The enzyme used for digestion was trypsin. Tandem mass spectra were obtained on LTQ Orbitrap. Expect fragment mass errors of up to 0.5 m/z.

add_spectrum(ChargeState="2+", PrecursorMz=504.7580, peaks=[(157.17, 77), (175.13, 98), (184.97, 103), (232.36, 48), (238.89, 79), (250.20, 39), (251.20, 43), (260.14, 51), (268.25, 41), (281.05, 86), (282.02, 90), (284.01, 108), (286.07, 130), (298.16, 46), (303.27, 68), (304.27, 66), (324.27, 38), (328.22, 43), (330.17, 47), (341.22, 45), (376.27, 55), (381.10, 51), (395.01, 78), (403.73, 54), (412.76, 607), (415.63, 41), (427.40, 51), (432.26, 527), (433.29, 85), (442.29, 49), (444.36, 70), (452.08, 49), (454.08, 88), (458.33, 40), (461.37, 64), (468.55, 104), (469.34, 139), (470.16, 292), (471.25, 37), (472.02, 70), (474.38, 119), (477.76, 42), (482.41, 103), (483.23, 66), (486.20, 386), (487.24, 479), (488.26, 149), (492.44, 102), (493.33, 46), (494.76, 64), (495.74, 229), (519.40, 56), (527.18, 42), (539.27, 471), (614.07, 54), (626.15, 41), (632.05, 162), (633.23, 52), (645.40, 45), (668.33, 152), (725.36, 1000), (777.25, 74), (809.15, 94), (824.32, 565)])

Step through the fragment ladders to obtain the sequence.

Neutral precursor mass: 1007.501 Da, from m/z 504.7580 at charge 2+.

y ladder as read from the C-terminus, with water plus a proton (19.018) as the base:
y1 175.13: +156.11 = R
y ion 482.41: +307.28 = perhaps C(+57.02) + F, or C(+57.02) + M(+15.99) (order unknown)
y ion 539.27: +56.86 = G
y ion 668.33: +129.06 = E
y ion 725.36: +57.03 = G
y ion 824.32: +98.96 = V
Going from the last y ion to the whole peptide (MH+): 184.19 = perhaps A + L/I, or P + S (order unknown)

b ladder from the N-terminus, baseline proton = 1.007:
b2 184.97: +183.96 = perhaps A + L/I, or P + S (order unknown)
b3 284.01: +99.04 = V
b4 341.22: +57.21 = G
b5 470.16: +128.94 = E
b6 527.18: +57.02 = G
b8 777.25: +250.07 = perhaps H + L/I, or S + Y (order unknown)
From the final b ion to the whole peptide (MH+ minus water): 213.25 = perhaps G + R, or N + V (order unknown)

Given the precursor mass, the b ion at 777.25 and the y ion at 175.13 break bonds that are 57.14 apart: G

These steps get as far as {183.96}VGEG{250.07}GR, leaving the gaps open.

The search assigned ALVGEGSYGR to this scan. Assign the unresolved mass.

AL accounts for the 183.96 gap (calc. 184.121).
SY accounts for the 250.07 gap (calc. 250.095).
The whole peptide comes to 1007.504 Da, against 1007.501 measured.

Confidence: 99%
Fragment assignments: 175.13: y1 | 482.41: y4 | 539.27: y5 | 668.33: y6 | 725.36: y7 | 824.32: y8 | 412.76: y8²⁺ | 469.34: y9²⁺ | 184.97: b2 | 284.01: b3 | 341.22: b4 | 470.16: b5 | 527.18: b6 | 777.25: b8 | 495.74: p-H2O²⁺ | 471.25: b5+i